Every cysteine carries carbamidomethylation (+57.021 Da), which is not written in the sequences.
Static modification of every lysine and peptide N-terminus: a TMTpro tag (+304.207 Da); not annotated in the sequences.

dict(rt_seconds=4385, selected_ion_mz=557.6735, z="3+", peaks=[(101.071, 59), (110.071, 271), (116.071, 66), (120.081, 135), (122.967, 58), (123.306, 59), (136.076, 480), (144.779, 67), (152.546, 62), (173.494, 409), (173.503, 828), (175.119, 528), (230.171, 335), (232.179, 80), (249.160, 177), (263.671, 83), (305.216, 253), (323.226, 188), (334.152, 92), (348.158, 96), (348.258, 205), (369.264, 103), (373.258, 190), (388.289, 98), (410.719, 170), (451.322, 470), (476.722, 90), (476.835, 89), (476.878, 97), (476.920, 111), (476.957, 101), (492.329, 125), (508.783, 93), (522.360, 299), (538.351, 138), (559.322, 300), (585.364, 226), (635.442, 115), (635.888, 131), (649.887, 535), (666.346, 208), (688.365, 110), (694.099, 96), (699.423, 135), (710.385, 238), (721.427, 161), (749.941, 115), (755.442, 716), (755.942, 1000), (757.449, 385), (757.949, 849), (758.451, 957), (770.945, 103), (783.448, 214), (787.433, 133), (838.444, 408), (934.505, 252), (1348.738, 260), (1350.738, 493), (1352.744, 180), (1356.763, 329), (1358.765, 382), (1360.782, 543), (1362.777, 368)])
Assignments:
y(1) +R	175.12
y(3) +VV	373.26
y(5) +GE	559.32
y(6) +E	688.37
y(7) +V	787.43
y(8) +F	934.51
b(1)²⁺ +K	369.26
b(3)²⁺ +FV	492.33
b(5)²⁺ +EG	585.36
b(6)²⁺ +E	649.89
b(7)²⁺ +V	699.42
immonium F	120.08
tag ion	305.22
Best hit: KFVEGEVVR
Reliability: 0.99
Theoretical neutral mass: 1670.0012 Da
Intensity explained: 18%
Backbone bonds with an ion: 8 of 8
From protein: Delta(14)-sterol reductase LBR (Lbr, Q3U9G9)
Species: Mus musculus
Order not fixed by the main ion series: none

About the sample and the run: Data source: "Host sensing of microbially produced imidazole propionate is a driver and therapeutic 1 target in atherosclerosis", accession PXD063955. The biological material was derived from Mus musculus. Cells lysed in 2% SDS/TCEP buffer with protease and phosphatase inhibitors, boiled, clarified; protein digested and analysed by LC-MS/MS on an Orbitrap Fusion, likely isobaric-labelled multiplexes with peptide fractions. The peptides result from digestion with trypsin. Spectra were acquired by HCD fragmentation; the instrument was Orbitrap Fusion.